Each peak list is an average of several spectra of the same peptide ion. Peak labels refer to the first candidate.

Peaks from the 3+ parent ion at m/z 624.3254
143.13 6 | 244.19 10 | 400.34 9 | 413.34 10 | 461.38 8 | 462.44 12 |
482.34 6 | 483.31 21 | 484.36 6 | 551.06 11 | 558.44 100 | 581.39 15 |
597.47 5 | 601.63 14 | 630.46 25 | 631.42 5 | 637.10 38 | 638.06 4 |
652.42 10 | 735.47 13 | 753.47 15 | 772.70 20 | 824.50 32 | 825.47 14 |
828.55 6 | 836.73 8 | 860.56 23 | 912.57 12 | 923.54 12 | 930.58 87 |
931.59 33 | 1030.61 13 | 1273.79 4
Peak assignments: 461.38 y(4) | 558.44 y(5) +P | 930.58 y(9) | 551.06 y(11)++ +AV | 601.63 y(12)++ +T | 637.10 y(13)++ +A | 772.70 y(16)++ +DGV | 836.73 y(17)++ +Q | 912.57 y(9)-H2O | 482.34 b(5)-H2O | 483.31 b(5)-NH3 | 581.39 b(6)-H2O | 652.42 b(7)-H2O | 753.47 b(8)-H2O | 824.50 b(9)-H2O | 923.54 b(10)-H2O | 462.44 b(10)-H2O++ | 484.36 b(5)-NH3 isotope | 825.47 b(9)-H2O isotope | 931.59 y(9) isotope
Best hit: QAQDGVATAVATEAPASRK - probable
Monoisotopic mass: 1869.9545 Da
Intensity explained: 78%
Bond coverage: 8 of 18
Protein match: Malate dehydrogenase [NADP], chloroplastic (P15719)
Location: 47-65
Species: Zea mays

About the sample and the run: Species: Zea mays. The experiment used HCD for fragmentation. Fragment tolerance: 0.5 m/z.